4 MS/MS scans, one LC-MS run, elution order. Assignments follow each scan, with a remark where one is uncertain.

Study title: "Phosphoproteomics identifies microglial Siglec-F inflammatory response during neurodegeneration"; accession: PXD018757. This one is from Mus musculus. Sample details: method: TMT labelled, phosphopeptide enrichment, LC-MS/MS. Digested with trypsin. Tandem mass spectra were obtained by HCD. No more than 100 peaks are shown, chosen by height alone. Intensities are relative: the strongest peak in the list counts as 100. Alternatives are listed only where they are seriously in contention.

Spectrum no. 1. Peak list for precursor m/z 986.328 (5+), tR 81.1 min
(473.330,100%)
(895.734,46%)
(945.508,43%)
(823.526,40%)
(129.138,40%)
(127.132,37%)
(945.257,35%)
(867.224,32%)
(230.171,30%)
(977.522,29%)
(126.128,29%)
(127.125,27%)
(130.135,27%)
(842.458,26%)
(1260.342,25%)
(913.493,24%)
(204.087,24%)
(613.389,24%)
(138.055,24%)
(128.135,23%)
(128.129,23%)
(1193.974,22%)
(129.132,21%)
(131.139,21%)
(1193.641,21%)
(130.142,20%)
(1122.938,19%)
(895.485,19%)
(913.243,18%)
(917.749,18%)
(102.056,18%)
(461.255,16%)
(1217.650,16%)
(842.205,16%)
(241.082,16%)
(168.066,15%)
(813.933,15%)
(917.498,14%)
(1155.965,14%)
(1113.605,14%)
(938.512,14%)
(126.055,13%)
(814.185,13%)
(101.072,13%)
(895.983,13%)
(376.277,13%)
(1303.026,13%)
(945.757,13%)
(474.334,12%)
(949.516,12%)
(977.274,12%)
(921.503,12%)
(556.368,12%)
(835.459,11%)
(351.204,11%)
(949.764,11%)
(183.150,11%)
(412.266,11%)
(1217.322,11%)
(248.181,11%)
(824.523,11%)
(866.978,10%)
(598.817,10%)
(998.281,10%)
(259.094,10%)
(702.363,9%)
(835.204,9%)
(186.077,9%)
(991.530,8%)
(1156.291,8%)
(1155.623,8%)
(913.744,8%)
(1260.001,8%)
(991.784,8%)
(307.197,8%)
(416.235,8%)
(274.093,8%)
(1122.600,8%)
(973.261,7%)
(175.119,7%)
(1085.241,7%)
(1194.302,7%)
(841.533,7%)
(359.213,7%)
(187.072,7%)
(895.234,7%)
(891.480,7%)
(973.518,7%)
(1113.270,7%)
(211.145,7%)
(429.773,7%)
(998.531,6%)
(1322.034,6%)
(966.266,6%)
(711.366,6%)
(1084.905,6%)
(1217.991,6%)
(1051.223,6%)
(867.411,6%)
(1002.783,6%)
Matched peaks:
- y1 +K[TMT6plex], 376.277
- y2 +P, 473.330
- y4 +GT[Phospho], 711.366
- y6 +PL, 921.503
- y6 2+, 461.255
- b1 +[TMT6plex]-E, 359.213
- b5, 702.363
- b10 2+, 598.817
- b24 3+, 1051.223
- b25 3+ +T, 1084.905
- b26 3+ +L, 1122.600
- b27 3+ +V, 1155.623
- b28 3+ +N, 1193.641
- b29 3+ +A, 1217.322
- b30 3+ +Q, 1260.001
- y3-H3PO4, 556.368
- y4-H3PO4, 613.389
- y4-H3PO4 2+, 307.197
- y6-H3PO4, 823.526
- y6-H3PO4 2+, 412.266
- immonium Q, 101.072
- immonium E, 102.056
- cleaved tag, 230.171
- reporter, 126.128
- reporter, 127.125
- reporter, 127.132
- reporter, 128.129
- reporter, 128.135
- reporter, 129.132
- reporter, 129.138
- reporter, 130.135
- reporter, 130.142
- reporter, 131.139
- y2 isotope, 474.334
- y6-H3PO4 isotope, 824.523
- b25 3+ isotope, 1085.241
- b26 3+ isotope, 1122.938
- b27 3+ isotope, 1155.965
- b27 3+ 2nd isotope, 1156.291
- b28 3+ isotope, 1193.974
- b28 3+ 2nd isotope, 1194.302
- b29 3+ isotope, 1217.650
- b29 3+ 2nd isotope, 1217.991
- b30 3+ isotope, 1260.342
Suggested sequence: [TMT6plex]-ENSAAPSPGRPQSASPAK[TMT6plex]EEQK[TMT6plex]SETLVNAQQTPLGT[Phospho]PK[TMT6plex] (prob. 0.90)
Intensity explained: 51%
Backbone bonds with an ion: 14 of 37

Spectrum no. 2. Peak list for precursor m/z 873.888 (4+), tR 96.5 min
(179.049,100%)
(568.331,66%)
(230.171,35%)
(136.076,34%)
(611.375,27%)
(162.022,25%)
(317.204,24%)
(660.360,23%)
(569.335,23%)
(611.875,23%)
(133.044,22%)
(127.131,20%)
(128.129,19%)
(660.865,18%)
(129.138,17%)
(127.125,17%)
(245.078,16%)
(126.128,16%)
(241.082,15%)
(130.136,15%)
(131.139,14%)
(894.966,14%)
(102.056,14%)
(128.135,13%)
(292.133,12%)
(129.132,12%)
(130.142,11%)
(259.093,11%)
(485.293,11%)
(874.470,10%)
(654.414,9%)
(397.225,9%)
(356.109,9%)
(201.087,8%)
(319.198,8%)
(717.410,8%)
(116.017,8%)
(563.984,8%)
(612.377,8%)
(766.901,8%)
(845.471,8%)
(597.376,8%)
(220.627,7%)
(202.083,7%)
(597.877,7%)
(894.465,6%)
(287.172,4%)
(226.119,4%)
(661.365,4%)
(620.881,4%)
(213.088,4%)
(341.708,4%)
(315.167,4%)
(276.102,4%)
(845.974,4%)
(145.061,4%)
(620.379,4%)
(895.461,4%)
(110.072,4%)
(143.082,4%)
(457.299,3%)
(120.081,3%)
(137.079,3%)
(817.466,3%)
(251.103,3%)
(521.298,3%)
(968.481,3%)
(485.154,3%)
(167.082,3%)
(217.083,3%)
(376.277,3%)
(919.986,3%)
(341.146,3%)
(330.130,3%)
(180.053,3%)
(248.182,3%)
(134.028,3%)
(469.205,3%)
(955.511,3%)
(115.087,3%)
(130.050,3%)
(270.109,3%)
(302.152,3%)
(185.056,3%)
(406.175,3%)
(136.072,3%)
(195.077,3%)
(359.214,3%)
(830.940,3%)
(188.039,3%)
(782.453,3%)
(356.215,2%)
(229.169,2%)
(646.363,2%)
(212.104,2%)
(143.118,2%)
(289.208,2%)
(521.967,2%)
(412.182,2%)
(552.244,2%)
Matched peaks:
- y1 +C[Carbamidomethyl], 179.049
- y2 +L, 292.133
- y4 +GG, 406.175
- b1 +[TMT6plex]-S, 317.204
- b3 +PA, 485.293
- b8 2+, 660.360
- b14 2+, 894.465
- b4-H3PO4, 568.331
- b8-H3PO4 2+, 611.375
- b10-H3PO4 2+, 717.410
- b14-H3PO4 2+, 845.471
- a1, 289.208
- a3, 457.299
- internal-AA-CO, 115.087
- internal-AA, 143.082
- internal-SG, 145.061
- internal-AE, 201.087
- internal-SGG, 202.083
- internal-PD, 213.088
- internal-ED-CO, 217.083
- internal-PQ, 226.119
- internal-EE-H2O, 241.082
- internal-ED, 245.078
- internal-YS, 251.103
- internal-EE, 259.093
- internal-PDG, 270.109
- internal-AGM[Oxidation], 276.102
- internal-SGGL, 315.167
- internal-AEE, 330.130
- internal-PDGA, 341.146
- internal-PDGAA, 412.182
- internal-PDGAAG, 469.205
- internal-PQAK[TMT6plex], 654.414
- immonium E, 102.056
- immonium C(cam), 133.044
- immonium Y, 136.076
- cleaved tag, 230.171
- reporter, 126.128
- reporter, 127.125
- reporter, 127.131
- reporter, 128.129
- reporter, 128.135
- reporter, 129.132
- reporter, 129.138
- reporter, 130.136
- reporter, 130.142
- reporter, 131.139
- immonium Y isotope, 137.079
- y1 isotope, 180.053
- b4-H3PO4 isotope, 569.335
- b8-H3PO4 2+ isotope, 611.875
- b8-H3PO4 2+ 2nd isotope, 612.377
- b8 2+ isotope, 660.865
- b8 2+ 2nd isotope, 661.365
- b14-H3PO4 2+ isotope, 845.974
Suggested sequence: [TMT6plex]-SPAT[Phospho]PQAK[TMT6plex]PDGAAGM[Oxidation]AAEEEEDEYSGGLC[Carbamidomethyl] (prob. 0.90)
Intensity explained: 78%
Backbone bonds with an ion: 7 of 28

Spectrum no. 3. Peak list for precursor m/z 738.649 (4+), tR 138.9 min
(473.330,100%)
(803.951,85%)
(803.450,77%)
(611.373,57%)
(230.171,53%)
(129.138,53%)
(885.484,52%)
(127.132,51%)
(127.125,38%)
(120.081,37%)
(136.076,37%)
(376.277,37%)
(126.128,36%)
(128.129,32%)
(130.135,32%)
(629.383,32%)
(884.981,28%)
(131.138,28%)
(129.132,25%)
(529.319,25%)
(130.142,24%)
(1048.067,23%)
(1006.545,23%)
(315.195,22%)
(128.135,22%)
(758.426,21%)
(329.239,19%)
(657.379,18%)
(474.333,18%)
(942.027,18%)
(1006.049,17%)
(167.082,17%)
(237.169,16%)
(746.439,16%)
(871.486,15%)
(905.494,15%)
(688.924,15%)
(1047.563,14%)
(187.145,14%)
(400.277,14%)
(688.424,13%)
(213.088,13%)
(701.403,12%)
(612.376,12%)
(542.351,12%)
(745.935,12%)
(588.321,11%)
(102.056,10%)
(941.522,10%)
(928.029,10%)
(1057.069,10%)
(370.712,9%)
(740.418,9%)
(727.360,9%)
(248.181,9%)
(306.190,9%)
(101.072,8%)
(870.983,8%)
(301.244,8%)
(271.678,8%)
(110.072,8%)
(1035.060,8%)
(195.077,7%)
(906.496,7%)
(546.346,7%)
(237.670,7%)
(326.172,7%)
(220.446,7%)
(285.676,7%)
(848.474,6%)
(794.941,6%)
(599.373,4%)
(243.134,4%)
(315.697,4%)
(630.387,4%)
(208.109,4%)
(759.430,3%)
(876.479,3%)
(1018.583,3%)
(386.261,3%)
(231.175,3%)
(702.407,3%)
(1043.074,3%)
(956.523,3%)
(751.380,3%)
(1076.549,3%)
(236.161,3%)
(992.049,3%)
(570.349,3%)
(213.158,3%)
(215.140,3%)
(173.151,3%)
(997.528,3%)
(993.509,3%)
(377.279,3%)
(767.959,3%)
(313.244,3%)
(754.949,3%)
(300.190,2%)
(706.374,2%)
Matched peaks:
- y1 +K[TMT6plex], 376.277
- y2 +P, 473.330
- y2 2+, 237.169
- y4 +SS[Phospho], 727.360
- b1 +[TMT6plex]-V, 329.239
- b2 +A, 400.277
- b3 +E, 529.319
- b4 +Q, 657.379
- b5 +T, 758.426
- b6 +F, 905.494
- b7 +I, 1018.583
- b8 2+ +K[TMT6plex], 688.424
- b9 2+ +D, 745.935
- b10 2+ +D, 803.450
- b11 2+ +Y, 884.981
- b12 2+ +L, 941.522
- b13 2+ +E, 1006.049
- y3-H3PO4, 542.351
- y3-H3PO4 2+, 271.678
- y4-H3PO4, 629.383
- y4-H3PO4 2+, 315.195
- b5-H2O, 740.418
- b10-NH3 2+, 794.941
- b13-NH3 2+, 997.528
- b14-H2O 2+, 1047.563
- a1, 301.244
- internal-TL-CO, 187.145
- internal-TL, 215.140
- internal-LE, 243.134
- internal-K[TMT6plex]DD, 588.321
- internal-IK[TMT6plex]DD, 701.403
- internal-K[TMT6plex]DDY, 751.380
- immonium Q, 101.072
- immonium E, 102.056
- immonium F, 120.081
- immonium Y, 136.076
- cleaved tag, 230.171
- reporter, 126.128
- reporter, 127.125
- reporter, 127.132
- reporter, 128.129
- reporter, 128.135
- reporter, 129.132
- reporter, 129.138
- reporter, 130.135
- reporter, 130.142
- reporter, 131.138
- cleaved tag isotope, 231.175
- y2 2+ isotope, 237.670
- y4-H3PO4 2+ isotope, 315.697
- y1 isotope, 377.279
- y2 isotope, 474.333
- y4-H3PO4 isotope, 630.387
- b8 2+ isotope, 688.924
- internal-IK[TMT6plex]DD isotope, 702.407
- b9 2+ isotope, 746.439
- b5 isotope, 759.430
- b10 2+ isotope, 803.951
- b11 2+ isotope, 885.484
- b6 isotope, 906.496
- b12 2+ isotope, 942.027
- b13 2+ isotope, 1006.545
- b14-H2O 2+ isotope, 1048.067
Suggested sequence: [TMT6plex]-VAEQTFIK[TMT6plex]DDYLETLSS[Phospho]PK[TMT6plex] (prob. 0.98)
Intensity explained: 83%
Backbone bonds with an ion: 16 of 18

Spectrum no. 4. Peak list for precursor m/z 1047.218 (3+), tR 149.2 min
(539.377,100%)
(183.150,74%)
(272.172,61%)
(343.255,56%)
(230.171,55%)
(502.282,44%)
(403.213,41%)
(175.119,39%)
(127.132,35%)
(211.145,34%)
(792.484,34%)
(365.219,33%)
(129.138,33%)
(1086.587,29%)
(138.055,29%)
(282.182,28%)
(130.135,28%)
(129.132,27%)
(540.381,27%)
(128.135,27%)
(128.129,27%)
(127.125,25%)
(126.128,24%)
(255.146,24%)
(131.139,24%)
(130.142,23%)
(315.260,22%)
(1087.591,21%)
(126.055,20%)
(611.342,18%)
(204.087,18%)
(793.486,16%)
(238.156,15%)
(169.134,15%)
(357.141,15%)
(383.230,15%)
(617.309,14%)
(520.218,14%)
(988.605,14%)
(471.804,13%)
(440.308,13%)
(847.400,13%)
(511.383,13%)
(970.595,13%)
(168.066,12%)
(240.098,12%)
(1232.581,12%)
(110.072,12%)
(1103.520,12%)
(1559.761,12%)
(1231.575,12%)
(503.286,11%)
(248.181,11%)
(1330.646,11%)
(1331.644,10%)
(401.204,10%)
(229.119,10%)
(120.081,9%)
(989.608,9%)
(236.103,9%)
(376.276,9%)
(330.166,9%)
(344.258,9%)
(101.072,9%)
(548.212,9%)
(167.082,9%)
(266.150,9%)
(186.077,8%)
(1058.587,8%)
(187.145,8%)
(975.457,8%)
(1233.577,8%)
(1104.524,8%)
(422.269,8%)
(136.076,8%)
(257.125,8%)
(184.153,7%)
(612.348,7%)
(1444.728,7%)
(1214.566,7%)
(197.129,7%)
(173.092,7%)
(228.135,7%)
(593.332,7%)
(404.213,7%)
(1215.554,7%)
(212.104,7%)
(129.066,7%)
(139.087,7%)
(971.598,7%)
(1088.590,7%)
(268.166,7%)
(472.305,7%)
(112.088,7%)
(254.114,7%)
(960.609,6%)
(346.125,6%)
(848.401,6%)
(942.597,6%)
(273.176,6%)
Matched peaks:
- y1 +R, 175.119
- y2 +P, 272.172
- y3 +M, 403.213
- y4 +V, 502.282
- y5 +D, 617.309
- y7 +TE, 847.400
- y8 +Q, 975.457
- y9 +Q, 1103.520
- y10 +Q, 1231.575
- y11 +V, 1330.646
- b1 +[TMT6plex]-I, 343.255
- b2 +P, 440.308
- b3 +V, 539.377
- b8, 1086.587
- y2-NH3, 255.146
- b6-H3PO4, 792.484
- b8-H3PO4, 988.605
- a1, 315.260
- a3, 511.383
- a8, 1058.587
- internal-PV-CO, 169.134
- internal-AT, 173.092
- internal-PI-CO, 183.150
- internal-PV, 197.129
- internal-PI, 211.145
- internal-VQ, 228.135
- internal-ID, 229.119
- internal-QQ, 257.125
- internal-PIA, 282.182
- internal-TID, 330.166
- internal-TED, 346.125
- internal-PIAT, 383.230
- internal-ATID, 401.204
- internal-PVPSS[Phospho], 548.212
- internal-PIATID, 611.342
- immonium Q, 101.072
- immonium R-NH3, 112.088
- cleaved tag, 230.171
- reporter, 126.128
- reporter, 127.125
- reporter, 127.132
- reporter, 128.129
- reporter, 128.135
- reporter, 129.132
- reporter, 129.138
- reporter, 130.135
- reporter, 130.142
- reporter, 131.139
- internal-PI-CO isotope, 184.153
- y2 isotope, 273.176
- b1 isotope, 344.258
- y3 isotope, 404.213
- y4 isotope, 503.286
- b3 isotope, 540.381
- internal-PIATID isotope, 612.348
- b6-H3PO4 isotope, 793.486
- y7 isotope, 848.401
- b8-H3PO4 isotope, 989.608
- b8 isotope, 1087.591
- b8 2nd isotope, 1088.590
- y9 isotope, 1104.524
- y10 isotope, 1232.581
- y10 2nd isotope, 1233.577
- y11 isotope, 1331.644
Suggested sequence: [TMT6plex]-IPVPSS[Phospho]PVPIATIDLVQQQTEDVMPR (prob. 0.70); alternatively [TMT6plex]-IPVPS[Phospho]SPVPIATIDLVQQQTEDVMPR (prob. 0.30)
The site of the modification is ambiguous.